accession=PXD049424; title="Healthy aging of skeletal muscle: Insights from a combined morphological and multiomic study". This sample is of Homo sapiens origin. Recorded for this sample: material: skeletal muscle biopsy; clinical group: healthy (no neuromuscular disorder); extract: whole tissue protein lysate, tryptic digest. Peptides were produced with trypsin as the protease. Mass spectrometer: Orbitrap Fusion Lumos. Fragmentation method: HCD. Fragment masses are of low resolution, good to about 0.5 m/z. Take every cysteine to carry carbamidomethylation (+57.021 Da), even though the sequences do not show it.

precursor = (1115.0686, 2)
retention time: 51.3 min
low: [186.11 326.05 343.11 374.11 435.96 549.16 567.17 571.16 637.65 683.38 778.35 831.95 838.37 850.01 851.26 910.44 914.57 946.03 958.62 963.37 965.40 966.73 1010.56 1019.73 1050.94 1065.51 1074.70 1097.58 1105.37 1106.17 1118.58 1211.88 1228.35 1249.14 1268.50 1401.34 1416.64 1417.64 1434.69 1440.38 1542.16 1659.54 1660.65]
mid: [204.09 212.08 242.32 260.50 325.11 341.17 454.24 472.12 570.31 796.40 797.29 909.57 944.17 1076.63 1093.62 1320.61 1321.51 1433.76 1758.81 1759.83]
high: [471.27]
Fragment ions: [(186.11, "a2+"), (325.11, "b3-H2O+"), (343.11, "b3+"), (374.11, "y3+"), (454.24, "y4-NH3+"), (471.27, "y4+"), (472.12, "y4+ isotope"), (570.31, "y5+"), (683.38, "b6+"), (778.35, "b7-H2O+"), (796.40, "b7+"), (797.29, "b7+ isotope"), (909.57, "b8+"), (910.44, "b8+ isotope"), (944.17, "y16++"), (958.62, "y8+"), (1010.56, "b9+"), (1065.51, "y18++"), (1093.62, "b10-H2O+"), (1118.58, "y9+"), (1320.61, "y11+"), (1321.51, "y11+ isotope"), (1416.64, "y12-NH3+"), (1417.64, "y12-NH3+ isotope"), (1433.76, "y12+"), (1434.69, "y12+ isotope"), (1758.81, "b15+"), (1759.83, "b15+ isotope")]
Likeliest peptide: VNEPDKLITTCECVVPNLK - 0.99
Mods: only the fixed ones
Chemical formula: C95H161N25O32S2
Calculated monoisotopic mass: 2228.1181 Da
Precursor mass error: +2.0 ppm
Cleavages seen: 11 of 18
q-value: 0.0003
Protein: Titin (TTN, Q8WZ42)
Protein's organism: Homo sapiens
Neutral mass: 2228.123 Da
Residues the ladder does not order: N2-E3, P4-K6, E12-V14, N17-K19